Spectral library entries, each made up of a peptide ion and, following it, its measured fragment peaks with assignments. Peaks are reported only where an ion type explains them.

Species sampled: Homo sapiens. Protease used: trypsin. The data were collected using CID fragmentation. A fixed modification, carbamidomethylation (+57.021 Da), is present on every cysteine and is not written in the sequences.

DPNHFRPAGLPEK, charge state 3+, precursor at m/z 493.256
70.065   53 (immonium P)
84.081   20 (immonium K-17)
86.097   15 (immonium L/I)
87.056   8 (immonium N)
88.039   8 (a1)
110.070   9 (immonium H)
129.103   28 (y1-18)
130.086   17 (y1-17)
147.114   29 (y1)
185.094   8 (a2)
384.179   10 (b6^2)
434.254   18 (y8^2)
436.251   9 (internal-PAGLP)
454.914   82 (y12^3)
455.248   100 (y12^3+i)
487.582   24 (parent-17^3)
487.918   25 (parent-17^3+i)
507.791   23 (y9^2)
553.282   16 (b10^2)
576.315   7 (y10^2)
624.824   8 (y11-17^2)
625.325   8 (y11-17^2+i)
633.336   7 (y11^2)
657.816   7 (b12-17^2)
666.332   8 (b12^2)
711.401   13 (y7)
Confidence: 0.99